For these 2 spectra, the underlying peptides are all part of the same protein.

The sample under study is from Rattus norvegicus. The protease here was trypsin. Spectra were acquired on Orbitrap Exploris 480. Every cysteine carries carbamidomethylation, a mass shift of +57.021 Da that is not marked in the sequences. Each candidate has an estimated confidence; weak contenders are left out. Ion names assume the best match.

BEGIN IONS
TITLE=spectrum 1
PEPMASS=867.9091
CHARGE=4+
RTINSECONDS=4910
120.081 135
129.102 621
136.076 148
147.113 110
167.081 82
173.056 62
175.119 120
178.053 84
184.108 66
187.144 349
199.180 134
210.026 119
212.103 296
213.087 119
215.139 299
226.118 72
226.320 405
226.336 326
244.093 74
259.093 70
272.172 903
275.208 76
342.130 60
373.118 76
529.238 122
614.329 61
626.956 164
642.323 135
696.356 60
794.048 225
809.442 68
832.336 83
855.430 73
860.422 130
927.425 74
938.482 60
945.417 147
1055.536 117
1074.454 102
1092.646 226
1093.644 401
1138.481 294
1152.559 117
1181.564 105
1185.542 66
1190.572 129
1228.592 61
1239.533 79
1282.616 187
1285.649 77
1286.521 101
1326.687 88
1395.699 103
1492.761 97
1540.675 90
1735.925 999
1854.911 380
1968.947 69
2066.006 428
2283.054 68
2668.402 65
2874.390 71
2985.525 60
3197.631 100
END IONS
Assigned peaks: 147.113 y1, 275.208 y2, 696.356 y5, 809.442 y6, 938.482 y7, 1181.564 y9, 1282.616 y10, 1395.699 y11, 1854.911 y15, 1968.947 y16, 2066.006 y17, 173.056 b2, 244.093 b3, 832.336 b8, 945.417 b9, 1074.454 b10, 129.102 y1-18, 120.081 immonium F, 136.076 immonium Y
Best match: GDADTKDELEETVPNPFSQLTDQELEEYKK (confident, 99%)

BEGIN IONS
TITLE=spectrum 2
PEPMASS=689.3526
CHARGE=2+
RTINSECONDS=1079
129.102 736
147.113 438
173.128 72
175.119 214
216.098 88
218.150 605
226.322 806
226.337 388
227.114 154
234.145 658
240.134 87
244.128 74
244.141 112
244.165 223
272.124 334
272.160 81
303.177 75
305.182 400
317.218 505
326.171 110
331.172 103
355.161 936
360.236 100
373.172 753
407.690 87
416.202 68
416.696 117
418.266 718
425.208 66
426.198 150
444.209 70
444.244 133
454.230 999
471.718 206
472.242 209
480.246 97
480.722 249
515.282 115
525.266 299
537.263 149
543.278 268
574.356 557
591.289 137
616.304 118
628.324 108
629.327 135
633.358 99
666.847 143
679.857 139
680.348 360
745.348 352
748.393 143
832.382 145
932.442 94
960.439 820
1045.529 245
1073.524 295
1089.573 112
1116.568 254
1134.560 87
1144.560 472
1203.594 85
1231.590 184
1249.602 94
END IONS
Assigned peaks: 147.113 y1, 234.145 y2, 305.182 y3, 418.266 y4, 633.358 y6, 1134.560 y11, 244.141 b2, 331.172 b3, 616.304 b6, 745.348 b7, 832.382 b8, 416.696 b8(2+), 960.439 b9, 480.722 b9(2+), 1073.524 b10, 537.263 b10(2+), 1144.560 b11, 1231.590 b12, 129.102 y1-18, 227.114 b2-17, 407.690 b8-18(2+), 471.718 b9-18(2+), 303.177 a3, 932.442 a9, 1045.529 a10, 1116.568 a11, 1203.594 a12, 680.348 p-18(2+), 216.098 int. SQ, 272.124 int. SPS, 272.160 int. LAS, 373.172 int. SPST
Best match: SRSPSTESQLASK (confident, 99%)

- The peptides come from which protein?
  Beta-adducin (Add2, Q05764).

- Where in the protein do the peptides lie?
  SRSPSTESQLASK (528-540), GDADTKDELEETVPNPFSQLTDQELEEYKK (541-570).

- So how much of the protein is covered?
  The protein has 725 residues and they cover 43 of them (6%).